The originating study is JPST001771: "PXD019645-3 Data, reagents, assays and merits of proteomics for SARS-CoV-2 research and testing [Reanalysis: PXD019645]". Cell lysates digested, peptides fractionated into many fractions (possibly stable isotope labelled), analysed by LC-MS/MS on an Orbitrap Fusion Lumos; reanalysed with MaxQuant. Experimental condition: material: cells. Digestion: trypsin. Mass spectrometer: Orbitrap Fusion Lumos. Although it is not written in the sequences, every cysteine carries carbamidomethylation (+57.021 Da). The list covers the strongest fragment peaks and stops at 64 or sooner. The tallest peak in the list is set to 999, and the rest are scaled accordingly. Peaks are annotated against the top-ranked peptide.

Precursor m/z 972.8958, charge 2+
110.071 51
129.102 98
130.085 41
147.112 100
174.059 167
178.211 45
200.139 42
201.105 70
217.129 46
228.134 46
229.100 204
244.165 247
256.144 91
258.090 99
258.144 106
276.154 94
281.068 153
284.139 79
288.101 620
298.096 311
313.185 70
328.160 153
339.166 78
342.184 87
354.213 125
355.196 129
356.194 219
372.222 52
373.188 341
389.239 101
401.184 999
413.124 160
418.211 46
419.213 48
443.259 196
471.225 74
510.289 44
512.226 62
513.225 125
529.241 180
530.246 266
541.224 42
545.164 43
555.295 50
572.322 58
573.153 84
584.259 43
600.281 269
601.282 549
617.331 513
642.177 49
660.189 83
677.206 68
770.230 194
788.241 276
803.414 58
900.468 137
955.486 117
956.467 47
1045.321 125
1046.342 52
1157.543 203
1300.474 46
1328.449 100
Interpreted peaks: 110.071 (immonium H); 129.102 (y1-H2O); 130.085 (y1-NH3); 147.112 (y1); 258.144 (y2-H2O); 276.154 (y2); 298.096 (b2); 342.184 (int. PMI); 389.239 (y3); 413.124 (b3); 471.225 (int. PMIE); 541.224 (int. PCPW); 573.153 (b4); 617.331 (y5); 642.177 (b5-H2O); 660.189 (b5); 770.230 (b6-H2O); 788.241 (b6); 803.414 (y6); 900.468 (y7); 1045.321 (b8); 1157.543 (y9); 1328.449 (b10)
Putative peptide: CHDCSQPCPWPMIEK
Confidence in the match: 99%
PTMs: only the fixed ones
Formula: C81H121N23O25S4
Theoretical neutral mass: 1943.7787 Da
Precursor mass error: -0.8 ppm